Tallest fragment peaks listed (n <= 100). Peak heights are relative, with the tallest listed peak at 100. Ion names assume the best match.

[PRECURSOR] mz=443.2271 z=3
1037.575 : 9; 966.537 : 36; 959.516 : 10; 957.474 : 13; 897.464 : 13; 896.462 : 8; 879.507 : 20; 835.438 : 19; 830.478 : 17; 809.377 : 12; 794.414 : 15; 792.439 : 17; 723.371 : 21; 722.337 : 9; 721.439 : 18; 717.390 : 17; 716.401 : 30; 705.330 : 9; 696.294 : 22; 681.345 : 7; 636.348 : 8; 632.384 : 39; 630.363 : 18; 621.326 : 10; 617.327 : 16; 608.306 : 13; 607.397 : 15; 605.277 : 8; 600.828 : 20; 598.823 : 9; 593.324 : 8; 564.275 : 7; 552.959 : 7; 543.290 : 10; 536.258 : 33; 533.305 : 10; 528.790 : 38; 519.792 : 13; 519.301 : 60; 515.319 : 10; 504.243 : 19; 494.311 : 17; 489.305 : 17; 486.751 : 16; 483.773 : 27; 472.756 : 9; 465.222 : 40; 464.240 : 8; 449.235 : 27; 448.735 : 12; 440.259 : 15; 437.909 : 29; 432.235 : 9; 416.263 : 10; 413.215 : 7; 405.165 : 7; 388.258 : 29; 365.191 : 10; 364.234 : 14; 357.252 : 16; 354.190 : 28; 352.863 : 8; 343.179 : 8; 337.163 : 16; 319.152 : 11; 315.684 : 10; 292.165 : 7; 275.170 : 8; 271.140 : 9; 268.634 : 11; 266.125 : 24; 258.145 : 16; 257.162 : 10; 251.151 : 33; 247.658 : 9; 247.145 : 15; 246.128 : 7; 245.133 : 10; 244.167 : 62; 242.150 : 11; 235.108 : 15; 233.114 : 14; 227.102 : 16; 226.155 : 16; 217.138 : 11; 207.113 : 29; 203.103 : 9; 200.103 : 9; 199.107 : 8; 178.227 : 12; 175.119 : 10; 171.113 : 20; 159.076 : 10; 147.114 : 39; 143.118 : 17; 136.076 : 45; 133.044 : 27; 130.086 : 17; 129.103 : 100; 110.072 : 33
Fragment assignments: 147.114 is y1 | 275.170 is y2 | 388.258 is y3 | 519.301 is y4 | 632.384 is y5 | 432.235 is y7++ | 266.125 is b2 | 337.163 is b3 | 465.222 is b4 | 233.114 is b4++ | 536.258 is b5 | 268.634 is b5++ | 696.294 is b6 | 809.377 is b7 | 129.103 is y1-H2O | 130.086 is y1-NH3 | 257.162 is y2-H2O | 258.145 is y2-NH3 | 319.152 is b3-H2O | 271.140 is internal AQA | 405.165 is internal C[Carbamidomethyl]LM | 110.072 is imm H | 133.044 is imm C(cam)
Peptide candidates: {"HQAQAC[Carbamidomethyl]LMLQK": "99%"}
PTMs: carbamidomethylation on C6
Chemical formula: C55H94N18O16S2
Monoisotopic mass: 1326.6537 Da
Explained intensity: 33%
Bond coverage: 9 of 10
Protein's organism: Mus musculus
Order not shown by the fragments: H1-Q2
Further peaks fit a co-eluting peptide: KYASSANLHLPK/3 at m/z 443.58, with 244.167 is y2 | 292.165 is b2 | 357.252 is y3 | 494.311 is y4 | 607.397 is y5 | 608.306 is b6 | 721.439 is y6 | 835.438 is b8 | 879.507 is y8 | 966.537 is y9 | 1037.575 is y10

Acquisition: Organism: Mus musculus. Cleaved with trypsin. Precursors were fragmented using HCD; instrument: Orbitrap Fusion Lumos.